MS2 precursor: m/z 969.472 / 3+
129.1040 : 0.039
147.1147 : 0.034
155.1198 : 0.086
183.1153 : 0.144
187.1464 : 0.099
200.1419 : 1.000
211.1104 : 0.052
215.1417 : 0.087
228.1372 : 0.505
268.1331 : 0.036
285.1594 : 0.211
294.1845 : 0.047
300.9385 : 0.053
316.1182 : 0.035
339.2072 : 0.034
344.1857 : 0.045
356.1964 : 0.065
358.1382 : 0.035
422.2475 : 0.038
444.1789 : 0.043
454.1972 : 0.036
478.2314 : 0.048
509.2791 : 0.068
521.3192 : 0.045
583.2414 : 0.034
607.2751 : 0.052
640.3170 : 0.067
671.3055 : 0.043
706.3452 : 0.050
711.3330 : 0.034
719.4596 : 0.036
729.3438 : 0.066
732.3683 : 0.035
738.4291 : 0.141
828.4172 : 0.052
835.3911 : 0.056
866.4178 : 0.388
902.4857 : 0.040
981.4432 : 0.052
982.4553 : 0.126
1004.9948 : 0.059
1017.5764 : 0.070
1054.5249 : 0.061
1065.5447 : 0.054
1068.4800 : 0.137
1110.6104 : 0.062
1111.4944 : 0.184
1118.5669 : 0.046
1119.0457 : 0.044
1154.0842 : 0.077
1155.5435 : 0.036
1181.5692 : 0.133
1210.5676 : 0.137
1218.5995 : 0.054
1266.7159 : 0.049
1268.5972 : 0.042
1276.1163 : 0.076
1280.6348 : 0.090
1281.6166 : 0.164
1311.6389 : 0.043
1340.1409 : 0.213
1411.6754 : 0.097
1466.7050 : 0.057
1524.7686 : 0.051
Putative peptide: NLGADEAQVFEAHLMVLSDPEMSGAFK
Probability: 0.99
Alternatives: none in contention
Formula: C127H196N32O42S2
Cleavages seen: 21 of 26
Precursor neutral mass: 2905.394 Da
Stretches of unproven order: N1-L2, F10-H13, P20-E21
Marked peaks:
129.1040	y1-H2O
147.1147	y1
183.1153	y3^2
200.1419	a2
211.1104	b2-NH3
228.1372	b2
268.1331	b3-NH3
285.1594	b3
294.1845	y2
316.1182	int(ADE)
356.1964	b4
422.2475	y4
444.1789	int(DEAQ)
454.1972	b5-NH3
509.2791	y5
583.2414	b6-NH3
640.3170	y6
671.3055	b7
706.3452	y13^2
866.4178	y8
981.4432	y9
1004.9948	y18^2
1054.5249	y19^2
1068.4800	y10
1118.5669	y20^2
1154.0842	y21^2
1181.5692	y11
1218.5995	y22^2
1276.1163	y23^2
1280.6348	y12
1311.6389	y24^2
1340.1409	y25^2
1411.6754	y13
1524.7686	y14
Probably co-isolated: TLEEGQAVEFEVETSDR [z=2] - b2 215.1417, b3 344.1857, y4 478.2314, y5 607.2751, b8 828.4172, y7 835.3911, y8 982.4553, y10 1210.5676, y11 1281.6166

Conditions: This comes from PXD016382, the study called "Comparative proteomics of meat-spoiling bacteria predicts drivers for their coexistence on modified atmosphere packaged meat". For digestion, trypsin was used. Acquisition details: instrument Q Exactive HF-X, fragmentation HCD.